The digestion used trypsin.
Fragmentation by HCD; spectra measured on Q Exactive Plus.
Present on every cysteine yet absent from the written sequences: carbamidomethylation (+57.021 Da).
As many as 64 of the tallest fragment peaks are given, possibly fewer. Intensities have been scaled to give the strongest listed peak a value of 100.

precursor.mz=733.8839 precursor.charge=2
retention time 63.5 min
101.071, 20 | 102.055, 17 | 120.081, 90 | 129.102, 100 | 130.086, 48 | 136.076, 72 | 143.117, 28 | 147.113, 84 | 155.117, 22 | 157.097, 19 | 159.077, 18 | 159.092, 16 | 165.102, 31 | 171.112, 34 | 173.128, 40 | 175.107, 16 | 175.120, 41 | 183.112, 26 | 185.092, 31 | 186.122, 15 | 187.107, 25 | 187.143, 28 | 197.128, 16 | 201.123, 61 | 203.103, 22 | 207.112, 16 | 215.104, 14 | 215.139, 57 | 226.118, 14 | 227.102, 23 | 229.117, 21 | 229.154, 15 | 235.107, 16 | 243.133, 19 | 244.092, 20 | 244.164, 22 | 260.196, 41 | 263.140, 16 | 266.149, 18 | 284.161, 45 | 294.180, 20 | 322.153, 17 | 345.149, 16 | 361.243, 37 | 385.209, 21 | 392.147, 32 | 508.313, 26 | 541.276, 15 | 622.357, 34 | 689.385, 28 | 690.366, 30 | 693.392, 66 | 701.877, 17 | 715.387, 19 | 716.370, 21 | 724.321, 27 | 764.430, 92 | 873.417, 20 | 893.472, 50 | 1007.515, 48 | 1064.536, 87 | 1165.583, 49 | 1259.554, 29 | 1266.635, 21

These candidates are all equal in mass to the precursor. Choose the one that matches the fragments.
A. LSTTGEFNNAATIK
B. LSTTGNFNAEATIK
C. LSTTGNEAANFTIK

(C)

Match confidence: 90%
Annotation: 102.055 imm(E), 120.081 imm(F), 129.102 y1-H2O, 130.086 y1-NH3, 147.113 y1, 159.077 internal TG, 173.128 a2, 175.107 internal TT-CO, 183.112 b2-H2O, 185.092 internal TT-H2O, 187.143 internal TI-CO, 197.128 internal TI-H2O, 201.123 b2, 203.103 internal TT, 215.139 internal TI, 244.092 internal NE, 260.196 y2, 284.161 b3-H2O, 361.243 y3, 385.209 b4-H2O, 508.313 y4, 622.357 y5, 693.392 y6, 764.430 y7, 893.472 y8, 1007.515 y9, 1064.536 y10, 1165.583 y11, 1266.635 y12